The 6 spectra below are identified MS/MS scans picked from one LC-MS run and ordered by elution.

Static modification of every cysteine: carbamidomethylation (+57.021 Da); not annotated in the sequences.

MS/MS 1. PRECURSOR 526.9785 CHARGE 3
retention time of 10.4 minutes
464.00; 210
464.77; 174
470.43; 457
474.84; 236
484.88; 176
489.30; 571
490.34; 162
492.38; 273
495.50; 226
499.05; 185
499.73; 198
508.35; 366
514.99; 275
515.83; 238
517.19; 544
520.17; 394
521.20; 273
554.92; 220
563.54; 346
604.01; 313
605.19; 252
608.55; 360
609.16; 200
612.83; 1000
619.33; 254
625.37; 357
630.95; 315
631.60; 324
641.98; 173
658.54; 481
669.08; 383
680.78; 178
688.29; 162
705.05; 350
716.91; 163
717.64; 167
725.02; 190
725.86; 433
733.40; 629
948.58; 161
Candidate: IGAIVTKQHPKMQK
Confidence in the match: very high
Formula: C70H123N21O18S
Error: +3.9 ppm
Backbone bonds with an ion: 6 of 13
Assigned peaks:
631.60	y5
563.54	y9++
612.83	y10++
705.05	y12++
470.43	y12+++
733.40	y13++
948.58	b9
474.84	b9++
716.91	b13++

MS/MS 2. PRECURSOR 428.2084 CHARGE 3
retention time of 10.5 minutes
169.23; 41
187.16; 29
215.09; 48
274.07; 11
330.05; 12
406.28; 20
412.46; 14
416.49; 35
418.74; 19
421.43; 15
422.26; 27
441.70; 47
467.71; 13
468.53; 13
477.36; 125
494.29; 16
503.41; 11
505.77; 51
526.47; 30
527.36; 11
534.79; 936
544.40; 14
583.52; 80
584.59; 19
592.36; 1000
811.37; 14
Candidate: VDDAAYNKQMK
Confidence in the match: very high
Formula: C54H87N15O19S
Error: +0.8 ppm
Backbone bonds with an ion: 5 of 10
Assigned peaks:
811.37	y6
441.70	y7++
477.36	y8++
534.79	y9++
592.36	y10++
215.09	b2
583.52	y10-H2O++
187.16	a2
422.26	prec-H2O+++

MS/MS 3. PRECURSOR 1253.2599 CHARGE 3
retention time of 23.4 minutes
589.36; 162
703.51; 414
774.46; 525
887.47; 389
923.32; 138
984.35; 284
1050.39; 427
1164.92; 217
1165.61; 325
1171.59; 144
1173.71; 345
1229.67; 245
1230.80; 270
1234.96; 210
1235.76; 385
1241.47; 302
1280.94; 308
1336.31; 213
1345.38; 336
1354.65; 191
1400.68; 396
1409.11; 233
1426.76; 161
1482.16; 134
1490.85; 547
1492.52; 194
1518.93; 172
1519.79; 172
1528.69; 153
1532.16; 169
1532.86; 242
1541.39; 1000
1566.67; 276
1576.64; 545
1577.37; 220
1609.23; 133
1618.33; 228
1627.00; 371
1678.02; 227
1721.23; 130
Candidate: AGTSSTTATYQQTNYNTKSDASSQVDYLANTQGQR
Confidence in the match: very high
Formula: C154H241N47O63
Error: +12.8 ppm
Backbone bonds with an ion: 19 of 34
Assigned peaks:
589.36	y5
703.51	y6
774.46	y7
887.47	y8
1050.39	y9
1165.61	y10
1566.67	y14
984.35	y18++
1173.71	y21++
1230.80	y22++
1280.94	y23++
1345.38	y24++
1409.11	y25++
1490.85	y26++
1541.39	y27++
1576.64	y28++
1678.02	y30++
1721.23	y31++
1229.67	y34+++
1354.65	b26++
1492.52	b28++
1528.69	b29++
1336.31	y24-H2O++
1532.16	y27-H2O++
1618.33	y29-H2O++
923.32	b10-H2O
1164.92	y21-H2O++ or y21-NH3++
1482.16	y26-NH3++ or y26-H2O++
1627.00	b31-H2O++ or y29++

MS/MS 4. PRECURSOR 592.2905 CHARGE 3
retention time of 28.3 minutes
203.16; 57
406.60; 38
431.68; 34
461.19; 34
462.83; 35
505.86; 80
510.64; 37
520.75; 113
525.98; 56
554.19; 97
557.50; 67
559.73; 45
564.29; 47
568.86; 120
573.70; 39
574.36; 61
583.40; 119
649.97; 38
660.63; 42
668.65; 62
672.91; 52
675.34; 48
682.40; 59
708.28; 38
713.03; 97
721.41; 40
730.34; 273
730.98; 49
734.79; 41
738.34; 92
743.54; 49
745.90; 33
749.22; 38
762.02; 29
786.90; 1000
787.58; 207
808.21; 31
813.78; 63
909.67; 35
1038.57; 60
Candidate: AMLDEDDALKLDGPSGK
Confidence in the match: high
Formula: C74H123N19O29S
Error: +2.4 ppm
Backbone bonds with an ion: 5 of 16
Assigned peaks:
672.91	y13++
730.34	y14++
568.86	y16+++
203.16	b2
675.34	b6

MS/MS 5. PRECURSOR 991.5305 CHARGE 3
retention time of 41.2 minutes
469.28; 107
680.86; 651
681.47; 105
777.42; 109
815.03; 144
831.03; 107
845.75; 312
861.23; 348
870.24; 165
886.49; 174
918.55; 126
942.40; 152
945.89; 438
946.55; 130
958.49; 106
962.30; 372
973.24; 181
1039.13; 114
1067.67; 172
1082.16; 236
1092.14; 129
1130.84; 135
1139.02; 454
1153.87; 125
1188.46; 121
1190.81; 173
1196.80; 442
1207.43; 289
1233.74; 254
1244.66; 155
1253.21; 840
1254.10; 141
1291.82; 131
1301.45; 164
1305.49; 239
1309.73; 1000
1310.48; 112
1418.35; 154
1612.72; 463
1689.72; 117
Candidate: IAAVIIDNSSDAITDIPISTSDDIKWAK
Confidence in the match: high
Formula: C131H214N32O46
Error: +10.3 ppm
Backbone bonds with an ion: 8 of 27
Assigned peaks:
962.30	y8
680.86	y12++
1689.72	y15
845.75	y15++
1082.16	y20++
1139.02	y21++
1196.80	y22++
1253.21	y23++
1309.73	y24++
1612.72	b16
946.55	b19-H2O++

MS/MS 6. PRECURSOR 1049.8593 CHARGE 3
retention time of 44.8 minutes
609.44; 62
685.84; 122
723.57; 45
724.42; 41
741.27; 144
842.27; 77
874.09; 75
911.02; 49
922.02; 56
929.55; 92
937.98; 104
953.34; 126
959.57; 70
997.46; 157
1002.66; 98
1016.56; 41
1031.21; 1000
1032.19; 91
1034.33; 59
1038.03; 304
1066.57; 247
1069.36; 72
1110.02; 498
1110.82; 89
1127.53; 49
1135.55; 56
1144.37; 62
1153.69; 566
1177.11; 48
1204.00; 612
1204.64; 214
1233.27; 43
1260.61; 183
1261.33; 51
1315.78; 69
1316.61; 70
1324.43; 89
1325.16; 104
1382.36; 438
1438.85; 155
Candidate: SAILDQLTSSAGEQFTQSQAQYAIDHLPK
Confidence in the match: very high
Formula: C137H215N37O48
Error: +1.3 ppm
Backbone bonds with an ion: 14 of 28
Assigned peaks:
609.44	y5
685.84	y12++
874.09	y15++
937.98	y16++
1002.66	y17++
1031.21	y18++
1066.57	y19++
1110.02	y20++
1153.69	y21++
1204.00	y22++
1260.61	y23++
1324.43	y24++
1382.36	y25++
922.02	y25+++
1438.85	y26++
959.57	y26+++
741.27	b7
842.27	b8
1016.56	b10
1315.78	y24-H2O++
1069.36	b11-H2O
1127.53	b12-NH3
929.55	b9 or y16-NH3++
997.46	b19++ or y27+++

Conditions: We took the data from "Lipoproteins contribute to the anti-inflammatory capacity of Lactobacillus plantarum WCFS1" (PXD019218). Species of origin: Lactiplantibacillus plantarum WCFS1. Lactobacillus plantarum WCFS1 wild type and its lgt (prolipoprotein diacylglyceryl transferase) deletion mutant were compared by proteomics of culture supernatant proteins. The aim was to see how loss of lipoprotein acylation changes the secreted proteins, including release of lipoproteins. The sample: strain: WCFS1; material: culture supernatant proteins; medium: chemically defined medium; extract: TCA precipitation, SDS-PAGE gel slices; genotype: lgt deletion mutant; fraction: gel slice 5. Digestion enzyme: trypsin. These are CID spectra acquired on LTQ Orbitrap. The fragment scans are low resolution (about ±0.5 m/z).